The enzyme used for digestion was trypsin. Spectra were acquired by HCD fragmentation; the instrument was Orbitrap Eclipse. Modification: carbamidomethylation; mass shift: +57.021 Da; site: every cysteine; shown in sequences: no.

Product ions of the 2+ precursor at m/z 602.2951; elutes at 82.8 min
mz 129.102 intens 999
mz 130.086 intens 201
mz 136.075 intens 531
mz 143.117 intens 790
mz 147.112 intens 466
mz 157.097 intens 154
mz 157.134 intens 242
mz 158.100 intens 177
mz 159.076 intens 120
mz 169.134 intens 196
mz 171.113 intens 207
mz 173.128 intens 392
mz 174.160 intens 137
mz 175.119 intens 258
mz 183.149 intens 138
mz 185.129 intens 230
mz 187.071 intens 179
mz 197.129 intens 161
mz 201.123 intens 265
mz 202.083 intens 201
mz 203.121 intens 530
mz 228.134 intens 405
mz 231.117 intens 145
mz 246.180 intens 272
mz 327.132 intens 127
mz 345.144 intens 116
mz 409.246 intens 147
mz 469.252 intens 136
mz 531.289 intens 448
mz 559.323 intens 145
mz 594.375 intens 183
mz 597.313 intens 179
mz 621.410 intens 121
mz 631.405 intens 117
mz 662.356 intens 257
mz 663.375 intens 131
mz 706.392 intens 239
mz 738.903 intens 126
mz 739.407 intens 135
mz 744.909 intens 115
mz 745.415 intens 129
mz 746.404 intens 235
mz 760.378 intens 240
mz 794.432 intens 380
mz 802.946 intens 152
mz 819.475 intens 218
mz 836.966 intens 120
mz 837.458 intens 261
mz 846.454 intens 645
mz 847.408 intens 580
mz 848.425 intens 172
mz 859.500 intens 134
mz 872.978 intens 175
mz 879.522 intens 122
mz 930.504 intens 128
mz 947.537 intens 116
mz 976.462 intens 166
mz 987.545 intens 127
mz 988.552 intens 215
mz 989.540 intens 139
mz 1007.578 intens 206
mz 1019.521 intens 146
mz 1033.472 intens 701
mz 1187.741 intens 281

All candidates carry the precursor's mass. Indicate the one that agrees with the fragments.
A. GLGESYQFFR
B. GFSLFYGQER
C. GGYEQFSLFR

GLGESYQFFR, candidate A. Number of matched b and y ions: 9 for A, 1 for B and 1 for C.

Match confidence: 99%
Assigned peaks:
136.08: imm Y
143.12: a2
171.11: b2
175.12: y1
228.13: b3
469.25: y3
597.31: y4
760.38: y5
847.41: y6
976.46: y7
1033.47: y8